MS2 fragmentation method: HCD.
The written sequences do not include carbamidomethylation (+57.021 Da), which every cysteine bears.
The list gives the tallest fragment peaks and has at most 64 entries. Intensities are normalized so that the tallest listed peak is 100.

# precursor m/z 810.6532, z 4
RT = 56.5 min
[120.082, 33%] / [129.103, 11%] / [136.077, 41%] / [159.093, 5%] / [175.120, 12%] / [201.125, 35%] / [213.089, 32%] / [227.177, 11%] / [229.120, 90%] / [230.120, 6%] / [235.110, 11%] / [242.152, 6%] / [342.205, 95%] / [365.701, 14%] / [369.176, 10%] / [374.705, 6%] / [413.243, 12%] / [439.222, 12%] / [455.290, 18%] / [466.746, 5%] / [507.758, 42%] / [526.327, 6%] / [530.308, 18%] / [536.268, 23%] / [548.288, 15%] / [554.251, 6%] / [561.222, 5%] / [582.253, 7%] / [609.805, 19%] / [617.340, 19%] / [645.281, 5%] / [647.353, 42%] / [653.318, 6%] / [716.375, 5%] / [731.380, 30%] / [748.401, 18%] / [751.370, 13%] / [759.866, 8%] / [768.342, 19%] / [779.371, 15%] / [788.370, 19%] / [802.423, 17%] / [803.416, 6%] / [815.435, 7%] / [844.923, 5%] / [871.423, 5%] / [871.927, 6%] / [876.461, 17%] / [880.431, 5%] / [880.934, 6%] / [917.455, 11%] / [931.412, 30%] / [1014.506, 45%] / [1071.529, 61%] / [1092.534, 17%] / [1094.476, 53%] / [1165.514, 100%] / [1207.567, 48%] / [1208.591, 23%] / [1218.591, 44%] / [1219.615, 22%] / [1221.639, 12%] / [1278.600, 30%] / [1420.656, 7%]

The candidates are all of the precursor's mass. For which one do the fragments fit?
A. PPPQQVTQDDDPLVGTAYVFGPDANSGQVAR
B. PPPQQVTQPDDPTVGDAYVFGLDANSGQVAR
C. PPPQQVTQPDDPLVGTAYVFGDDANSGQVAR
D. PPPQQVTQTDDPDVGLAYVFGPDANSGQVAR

(D)
The b and y ions that match come to 16 for A, 10 for B, 10 for C and 18 for D.

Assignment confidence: very high, 99%
Peak identities:
y11	1071.529
b11	1207.567
y10	1014.506
y12	1218.591
y10^2	507.758
b6	647.353
immonium Y	136.077
int. VT	201.125
immonium F	120.082
int. DP	213.089
y7	731.380
y11^2	536.268
y12^2	609.805
y6	617.340
b7	748.401
y5	530.308
b10	1092.534
b8	876.461
y8	802.423
b5	548.288
y1	175.120
y9	917.455
int. AY	235.110
int. GLA	242.152